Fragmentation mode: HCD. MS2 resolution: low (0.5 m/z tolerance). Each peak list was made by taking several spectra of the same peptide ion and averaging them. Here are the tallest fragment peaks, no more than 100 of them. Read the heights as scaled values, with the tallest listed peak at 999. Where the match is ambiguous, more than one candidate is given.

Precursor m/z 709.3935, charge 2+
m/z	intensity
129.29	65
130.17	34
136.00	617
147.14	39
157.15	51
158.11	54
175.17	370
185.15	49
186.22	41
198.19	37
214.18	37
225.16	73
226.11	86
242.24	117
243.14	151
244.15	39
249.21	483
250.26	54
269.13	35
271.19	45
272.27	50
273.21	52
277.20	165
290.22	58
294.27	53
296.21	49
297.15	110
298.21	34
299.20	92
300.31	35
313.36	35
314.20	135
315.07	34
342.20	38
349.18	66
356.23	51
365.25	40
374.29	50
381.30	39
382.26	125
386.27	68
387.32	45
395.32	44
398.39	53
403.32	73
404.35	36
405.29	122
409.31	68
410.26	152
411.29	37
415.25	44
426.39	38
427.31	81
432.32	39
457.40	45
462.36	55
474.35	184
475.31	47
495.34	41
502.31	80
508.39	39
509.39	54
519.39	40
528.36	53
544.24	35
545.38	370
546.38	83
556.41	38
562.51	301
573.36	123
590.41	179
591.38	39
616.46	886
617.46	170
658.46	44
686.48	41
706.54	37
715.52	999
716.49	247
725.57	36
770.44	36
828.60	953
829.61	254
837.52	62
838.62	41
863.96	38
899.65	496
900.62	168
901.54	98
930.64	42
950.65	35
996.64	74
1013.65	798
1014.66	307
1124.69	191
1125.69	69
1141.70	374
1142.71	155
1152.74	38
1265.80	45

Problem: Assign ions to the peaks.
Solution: 715.52 [y7], 828.60 [y8], 616.46 [y6], 1013.65 [y10], 899.65 [y9], 249.21 [a2], 1141.70 [y11], 545.38 [y5], 175.17 [y1], 1014.66 [y10 isotope], 562.51 [y11-18^2 or a5], 829.61 [y8 isotope], 716.49 [y7 isotope], 1124.69 [y11-17], 474.35 [y4], 590.41 [b5], 617.46 [y6 isotope], 900.62 [y9 isotope], 277.20 [b2], 1142.71 [y11 isotope], 573.36 [b5-17], 405.29 [b3], 546.38 [y5 isotope], 502.31 [b4-17], 996.64 [y10-17], 403.32 [y3], 1125.69 [y11-17 isotope], 386.27 [y3-17], 290.22 [y2], 528.36 [y5-17], 273.21 [y2-17], 157.15 [y1-18], 272.27 [y2-18], 475.31 [y4 isotope], 457.40 [y4-17], 686.48 [b6-17], 519.39 [b4], 591.38 [b5 isotope]

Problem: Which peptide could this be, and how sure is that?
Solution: YLQNALVAAALDR [0.99]

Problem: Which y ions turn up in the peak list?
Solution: y1, y2, y3, y4, y5, y6, y7, y8, y9, y10 and y11.

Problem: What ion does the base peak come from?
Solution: At m/z 715.52: y7, corresponding to the last 7 residues (VAAALDR), charge 1+.

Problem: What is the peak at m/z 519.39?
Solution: m/z: 519.39 | Ion: b4 | Description: the first 4 residues (YLQN), charge 1+